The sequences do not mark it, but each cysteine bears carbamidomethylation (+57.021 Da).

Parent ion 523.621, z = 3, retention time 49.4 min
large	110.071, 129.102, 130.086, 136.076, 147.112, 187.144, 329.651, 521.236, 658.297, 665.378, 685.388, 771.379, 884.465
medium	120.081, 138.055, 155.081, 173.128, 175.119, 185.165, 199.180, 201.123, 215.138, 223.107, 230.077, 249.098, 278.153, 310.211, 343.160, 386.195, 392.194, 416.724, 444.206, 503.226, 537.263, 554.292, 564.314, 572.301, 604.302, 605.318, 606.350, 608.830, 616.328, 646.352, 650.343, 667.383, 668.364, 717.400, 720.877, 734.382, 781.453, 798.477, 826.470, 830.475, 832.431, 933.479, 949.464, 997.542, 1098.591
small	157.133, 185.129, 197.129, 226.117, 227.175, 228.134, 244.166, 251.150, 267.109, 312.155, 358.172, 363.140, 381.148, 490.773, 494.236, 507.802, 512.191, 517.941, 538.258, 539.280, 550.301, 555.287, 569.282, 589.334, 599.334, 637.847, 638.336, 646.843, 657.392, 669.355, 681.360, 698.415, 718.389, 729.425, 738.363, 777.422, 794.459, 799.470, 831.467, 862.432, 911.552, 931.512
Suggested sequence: KNDLTLILHENMK [secure]
Modifications: none; Molecular formula: C68H117N19O21S; Matched intensity: 62%; Bond coverage: 11 of 12; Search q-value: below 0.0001; Protein: chitinase (100117528, A0A7M7H4J2); Protein's organism: Nasonia vitripennis; Measured neutral mass: 1567.841 Da; Stretches of unproven order: N2-D3
Identified fragments: y1-H2O 129.102 | y5 658.297 | y6 771.379 | immonium H 110.071 | y1 147.112 | b6 685.388 | y4 521.236 | y5++ 329.651 | y1-NH3 130.086 | y7 884.465 | LT-CO internal 187.144 | LT internal 215.138 | b7 798.477 | ND internal 230.077 | b5 572.301 | y6++ 386.195 | y12++ 720.877 | y3 392.194 | NDL internal 343.160 | b5-H2O 554.292 | y9 1098.591 | y8 997.542 | LI-CO internal 199.180 | b6-NH3 668.364 | y2 278.153 | NDLT internal 444.206 | HE-H2O internal 249.098 | b6-H2O 667.383 | y4-H2O 503.226 | b11++ 646.352 | y10++ 606.350 | HEN internal 381.148 | LI internal 227.175 | LH internal 251.150 | b8 911.552 | b3 358.172 | precursor-NH3+++ 517.941 | a6 657.392 | LT-H2O internal 197.129 | HEN-H2O internal 363.140 | HE internal 267.109 | LHEN internal 494.236 | HENM internal 512.191 | b10++ 589.334 | b2-NH3 226.117

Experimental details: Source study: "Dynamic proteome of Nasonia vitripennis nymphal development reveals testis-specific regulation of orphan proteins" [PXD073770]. The material is from Nasonia vitripennis. Cleavage enzyme: trypsin. Mass spectrometer used: Q Exactive HF.